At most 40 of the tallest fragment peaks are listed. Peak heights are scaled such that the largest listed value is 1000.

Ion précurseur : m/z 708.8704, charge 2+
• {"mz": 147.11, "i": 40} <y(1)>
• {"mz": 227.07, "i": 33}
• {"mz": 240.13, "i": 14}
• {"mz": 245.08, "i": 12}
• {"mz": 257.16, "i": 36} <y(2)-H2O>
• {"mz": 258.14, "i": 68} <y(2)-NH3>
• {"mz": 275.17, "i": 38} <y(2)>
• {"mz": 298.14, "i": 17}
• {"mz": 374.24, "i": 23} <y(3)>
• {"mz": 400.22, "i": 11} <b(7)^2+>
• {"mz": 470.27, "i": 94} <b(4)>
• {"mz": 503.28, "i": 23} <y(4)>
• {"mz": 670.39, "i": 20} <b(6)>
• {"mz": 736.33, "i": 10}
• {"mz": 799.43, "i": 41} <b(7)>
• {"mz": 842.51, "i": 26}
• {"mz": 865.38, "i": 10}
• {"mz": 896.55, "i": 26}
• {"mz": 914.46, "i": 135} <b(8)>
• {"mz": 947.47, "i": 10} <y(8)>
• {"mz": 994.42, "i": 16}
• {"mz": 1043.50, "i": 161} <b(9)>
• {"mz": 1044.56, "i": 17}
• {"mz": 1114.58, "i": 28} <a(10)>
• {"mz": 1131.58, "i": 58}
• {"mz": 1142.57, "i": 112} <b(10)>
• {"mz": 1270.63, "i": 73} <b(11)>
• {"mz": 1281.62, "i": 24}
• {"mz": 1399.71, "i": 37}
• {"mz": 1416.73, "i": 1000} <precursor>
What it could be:
* RVVDSIEDEVQK 99%
Modifications: none | Chemical formula: C59H101N17O23 | Monoisotopic mass: 1415.7256 Da | Mass error: +0.4 ppm | Intensity explained: 86% | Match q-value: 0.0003 | Neutral mass: 1415.726 Da | Order not fixed by the main ion series: R1-D4, S5-I6

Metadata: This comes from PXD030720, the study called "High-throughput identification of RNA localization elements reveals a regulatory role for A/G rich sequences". Species: Mus musculus. Desthiobiotinylated in vitro transcribed RNA probes on streptavidin beads incubated with differentiated CAD or N2a cell lysate; eluates TCA-precipitated, microwave-assisted trypsin digestion; nanoAcquity UPLC with Q Exactive, HCD; MaxQuant label-free. Sample conditions: material: RNA pull-down eluate from differentiated neuronal cell lysate; extract: desthiobiotinylated RNA affinity purification. Proteins were digested with trypsin. Mass spectrometer: Q Exactive HF. Fragment m/z values are singly charged equivalents where a charge could be assigned, and as recorded otherwise.